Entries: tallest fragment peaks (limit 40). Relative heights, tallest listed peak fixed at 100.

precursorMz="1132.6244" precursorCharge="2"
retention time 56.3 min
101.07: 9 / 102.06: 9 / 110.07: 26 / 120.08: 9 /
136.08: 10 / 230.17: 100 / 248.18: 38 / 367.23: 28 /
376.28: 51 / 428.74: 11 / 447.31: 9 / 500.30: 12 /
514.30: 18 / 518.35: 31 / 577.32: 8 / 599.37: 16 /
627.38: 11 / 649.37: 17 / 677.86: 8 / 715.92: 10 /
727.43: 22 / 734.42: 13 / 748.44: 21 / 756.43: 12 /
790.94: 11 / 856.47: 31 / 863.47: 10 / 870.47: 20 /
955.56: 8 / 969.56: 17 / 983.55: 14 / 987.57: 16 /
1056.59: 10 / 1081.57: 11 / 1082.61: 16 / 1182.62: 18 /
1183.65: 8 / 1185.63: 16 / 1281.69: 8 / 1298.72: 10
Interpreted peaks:
immonium E 102.06
immonium H 110.07
immonium F 120.08
tag ion 230.17
b1 367.23
y1 376.28
b2 514.30
b3 627.38
y4 649.37
y5 748.44
b4 756.43
y6 863.47
b5 870.47
a6 955.56
b6 983.55
y8 1081.57
b7 1082.61
y9 1182.62
y10 1281.69
Sequences that fit:
  [+229.1629]-HFLENLVTAFDVGSEK[+229.1629]	almost certain
Formula: C98[13C]8H164N22[15N]2O30
Calculated mass: 2263.2254 Da
Explained intensity: 56%
Bonds covered: 12 of 15
Source protein: Collagen alpha-1(XIV) chain (COL14A1, Q05707)
Species: Homo sapiens
Measured neutral mass: 2263.234 Da

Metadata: Sample source (organism): Homo sapiens. Conditions of this sample: run type: fraction series; material: synovial tissue; mixed groups: rheumatoid arthritis pools and osteoarthritis pools; extract: high pH reversed-phase peptide fraction. Peptides were produced with trypsin as the protease. The instrument in this experiment was Q Exactive; ions were fragmented by HCD.